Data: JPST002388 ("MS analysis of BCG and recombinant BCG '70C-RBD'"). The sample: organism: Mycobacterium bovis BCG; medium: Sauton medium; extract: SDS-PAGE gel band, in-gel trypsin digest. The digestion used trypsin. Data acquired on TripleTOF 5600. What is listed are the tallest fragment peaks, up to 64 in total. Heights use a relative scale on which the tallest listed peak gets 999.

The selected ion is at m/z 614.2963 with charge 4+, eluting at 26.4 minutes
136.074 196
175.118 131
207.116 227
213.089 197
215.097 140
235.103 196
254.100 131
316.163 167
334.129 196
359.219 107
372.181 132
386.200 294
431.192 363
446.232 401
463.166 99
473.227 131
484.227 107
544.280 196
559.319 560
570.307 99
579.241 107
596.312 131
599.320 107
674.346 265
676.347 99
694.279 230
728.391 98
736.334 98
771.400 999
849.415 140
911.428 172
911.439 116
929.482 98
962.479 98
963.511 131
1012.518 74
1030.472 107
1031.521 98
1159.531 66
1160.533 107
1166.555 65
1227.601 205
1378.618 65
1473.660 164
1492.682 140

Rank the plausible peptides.
1. AYAPFADLIWM(+15.99)ETGTPDLEAAR	98%

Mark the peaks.
y1 (175.118), y4 (446.232), y5 (559.319), y6 (674.346), y7 (771.400), y7++ (386.200), y9 (929.482), y11 (1159.531), y13 (1492.682), b2 (235.103), b7 (736.334), b8 (849.415), b9 (962.479), y9-H2O (911.439), y10-H2O (1012.518), a2 (207.116), int(PD) (213.089), int(APF) (316.163), int(PFAD) (431.192), int(WM(+15.99)E) (463.166), int(PFADL) (544.280), imm(Y) (136.074)